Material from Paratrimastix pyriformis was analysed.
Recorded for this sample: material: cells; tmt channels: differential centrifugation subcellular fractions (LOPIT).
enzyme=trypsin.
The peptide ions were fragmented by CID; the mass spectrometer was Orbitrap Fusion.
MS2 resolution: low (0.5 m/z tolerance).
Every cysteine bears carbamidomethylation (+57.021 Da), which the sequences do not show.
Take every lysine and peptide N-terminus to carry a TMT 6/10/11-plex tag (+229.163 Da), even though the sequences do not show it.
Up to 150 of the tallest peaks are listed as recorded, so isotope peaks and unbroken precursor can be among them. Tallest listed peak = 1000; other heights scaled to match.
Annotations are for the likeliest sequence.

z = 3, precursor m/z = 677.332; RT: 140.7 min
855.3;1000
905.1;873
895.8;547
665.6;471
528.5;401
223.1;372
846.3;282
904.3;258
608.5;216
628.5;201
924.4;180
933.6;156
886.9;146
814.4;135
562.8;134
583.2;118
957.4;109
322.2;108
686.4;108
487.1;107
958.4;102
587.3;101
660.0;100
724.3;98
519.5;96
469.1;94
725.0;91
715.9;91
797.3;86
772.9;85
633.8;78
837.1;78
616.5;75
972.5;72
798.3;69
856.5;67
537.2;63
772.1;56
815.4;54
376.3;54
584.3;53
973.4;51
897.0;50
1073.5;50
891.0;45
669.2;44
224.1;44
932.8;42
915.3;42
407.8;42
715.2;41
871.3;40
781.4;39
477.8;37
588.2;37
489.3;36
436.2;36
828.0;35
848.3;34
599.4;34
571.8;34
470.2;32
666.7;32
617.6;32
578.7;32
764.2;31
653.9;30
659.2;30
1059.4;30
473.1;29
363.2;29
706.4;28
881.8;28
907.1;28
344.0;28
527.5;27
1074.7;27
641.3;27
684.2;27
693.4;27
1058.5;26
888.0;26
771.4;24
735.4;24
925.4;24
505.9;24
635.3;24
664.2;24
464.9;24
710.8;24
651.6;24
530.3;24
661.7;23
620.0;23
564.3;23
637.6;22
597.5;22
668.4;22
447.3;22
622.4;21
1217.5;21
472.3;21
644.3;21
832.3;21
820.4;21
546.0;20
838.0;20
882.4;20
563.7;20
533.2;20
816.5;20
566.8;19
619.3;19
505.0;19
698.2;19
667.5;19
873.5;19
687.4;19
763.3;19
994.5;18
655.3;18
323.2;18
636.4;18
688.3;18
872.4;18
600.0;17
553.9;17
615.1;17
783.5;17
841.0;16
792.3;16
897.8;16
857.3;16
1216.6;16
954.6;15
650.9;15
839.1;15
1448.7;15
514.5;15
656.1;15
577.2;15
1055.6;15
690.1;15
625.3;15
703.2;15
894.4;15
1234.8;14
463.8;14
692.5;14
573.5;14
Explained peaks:
223.1 y2
322.2 y3
469.1 y4
583.2 y5
684.2 y6
797.3 y7
957.4 y8
1058.5 y9
472.3 b2
587.3 b3
686.4 b4
814.4 b5
972.5 b7
1073.5 b8
724.3 b11^2
781.4 b12^2
855.3 b13^2
904.3 b14^2
668.4 b4-H2O
528.5 b8-H2O^2
608.5 b9-H2O^2
715.9 b11-H2O^2 or b11-NH3^2
772.9 b12-H2O^2 or b12-NH3^2
470.2 y4+i
584.3 y5+i
588.2 b3+i
687.4 b4+i
815.4 b5+i
973.4 b7+i
1074.7 b8+i
Suggested sequence: IEDVQGTTCLTNFVGM[Oxidation]
Match confidence: high
PTMs: oxidation on M16
Formula: C83[13C]4H141N20[15N]O30S2
Calculated mass: 2028.9699 Da
Matched intensity: 38%
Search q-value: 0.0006
Precursor neutral mass: 2028.974 Da
Specificity: one end was not made by the enzyme
Residues the ladder does not order: I1-E2, G6-T7, G15-M16